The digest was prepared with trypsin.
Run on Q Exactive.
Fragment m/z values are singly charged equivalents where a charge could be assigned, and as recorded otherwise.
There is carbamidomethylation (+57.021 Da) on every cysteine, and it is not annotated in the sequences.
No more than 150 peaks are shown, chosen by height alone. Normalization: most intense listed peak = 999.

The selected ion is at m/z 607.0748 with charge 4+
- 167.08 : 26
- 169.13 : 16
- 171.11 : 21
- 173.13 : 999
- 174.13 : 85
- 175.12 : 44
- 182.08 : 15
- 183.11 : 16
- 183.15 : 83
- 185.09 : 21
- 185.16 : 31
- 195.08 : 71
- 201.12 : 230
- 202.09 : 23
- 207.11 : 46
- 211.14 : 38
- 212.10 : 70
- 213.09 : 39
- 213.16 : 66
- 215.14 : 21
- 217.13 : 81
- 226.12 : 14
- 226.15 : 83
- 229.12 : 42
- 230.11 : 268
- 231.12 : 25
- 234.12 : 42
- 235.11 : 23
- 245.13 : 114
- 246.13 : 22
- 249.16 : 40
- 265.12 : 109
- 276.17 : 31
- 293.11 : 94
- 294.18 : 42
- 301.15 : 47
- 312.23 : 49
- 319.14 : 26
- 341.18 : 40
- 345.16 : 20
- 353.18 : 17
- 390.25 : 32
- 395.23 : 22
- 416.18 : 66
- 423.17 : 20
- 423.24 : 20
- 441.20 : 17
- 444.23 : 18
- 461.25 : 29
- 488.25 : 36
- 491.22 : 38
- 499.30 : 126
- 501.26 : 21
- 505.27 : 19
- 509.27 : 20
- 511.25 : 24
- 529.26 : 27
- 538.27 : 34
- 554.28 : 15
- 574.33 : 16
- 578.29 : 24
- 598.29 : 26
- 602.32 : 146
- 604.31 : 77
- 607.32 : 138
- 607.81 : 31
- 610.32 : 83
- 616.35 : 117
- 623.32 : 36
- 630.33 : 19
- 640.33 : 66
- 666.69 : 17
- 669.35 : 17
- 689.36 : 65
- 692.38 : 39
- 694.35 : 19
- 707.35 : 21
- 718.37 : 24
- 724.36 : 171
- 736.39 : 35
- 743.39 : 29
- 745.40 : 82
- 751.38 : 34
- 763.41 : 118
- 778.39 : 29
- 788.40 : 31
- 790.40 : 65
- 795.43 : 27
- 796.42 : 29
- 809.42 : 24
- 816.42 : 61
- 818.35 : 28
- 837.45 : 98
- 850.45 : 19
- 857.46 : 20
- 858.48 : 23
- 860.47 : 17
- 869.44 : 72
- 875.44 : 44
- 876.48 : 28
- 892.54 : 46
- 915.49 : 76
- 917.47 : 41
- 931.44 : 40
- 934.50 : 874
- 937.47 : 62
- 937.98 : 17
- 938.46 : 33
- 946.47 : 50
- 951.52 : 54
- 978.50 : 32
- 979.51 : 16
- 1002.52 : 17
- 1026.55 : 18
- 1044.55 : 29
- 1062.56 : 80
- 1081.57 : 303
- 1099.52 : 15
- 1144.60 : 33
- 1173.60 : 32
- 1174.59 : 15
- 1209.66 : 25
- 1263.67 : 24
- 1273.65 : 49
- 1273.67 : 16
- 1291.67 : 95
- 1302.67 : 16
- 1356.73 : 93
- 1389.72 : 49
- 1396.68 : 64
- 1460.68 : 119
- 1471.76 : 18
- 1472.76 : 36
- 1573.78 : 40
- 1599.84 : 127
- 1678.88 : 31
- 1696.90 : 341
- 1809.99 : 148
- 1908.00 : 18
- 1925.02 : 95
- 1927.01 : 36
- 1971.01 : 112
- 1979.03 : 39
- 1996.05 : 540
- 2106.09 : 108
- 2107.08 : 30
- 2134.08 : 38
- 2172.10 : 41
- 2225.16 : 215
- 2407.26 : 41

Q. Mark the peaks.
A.
173.13	a2+
934.50	y8+
1996.05	y17+
1696.90	y14+
1081.57	y9+
230.11	int(TQ)
201.12	b2+
2225.16	y19+
724.36	y6+
1809.99	y15+
1599.84	y13+
763.41	int(PKDFKF)
616.35	int(PKDFK)
245.13	int(FP)
2106.09	y18-H2O+
837.45	y7+
1925.02	y16+
1356.73	y11+
174.13	a2+ isotope
610.32	y5+
183.15	int(LP-CO)
226.15	int(PK)
217.13	int(FP-CO)
1062.56	y18++
212.10	int(TQ-H2O)
416.18	int(TQAD)
301.15	int(TQA)
229.12	int(DL)
294.18	y2+
917.47	y8-NH3+
341.18	int(PKD)
1979.03	y17-NH3+
211.14	int(LP)
488.25	int(PKDF)
736.39	y12++
538.27	int(DFKF)
1678.88	y14-H2O+
276.17	y2-H2O+
2107.08	y18-H2O+ isotope
231.12	int(TQ) isotope
1209.66	y10+
246.13	int(FP) isotope
395.23	y3+
501.26	b5+
423.24	int(FKF)
509.27	y4+
1471.76	y12+
1908.00	y16-NH3+
183.11	b2-H2O+

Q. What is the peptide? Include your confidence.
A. TVTQADLPKDFKFPLNTNTFK, probability 0.99

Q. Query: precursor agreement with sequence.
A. theoretical_mz=607.0745; error=+0.5 ppm.

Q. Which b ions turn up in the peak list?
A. b2 and b5.

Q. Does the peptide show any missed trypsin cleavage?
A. 2: after K9 and K12.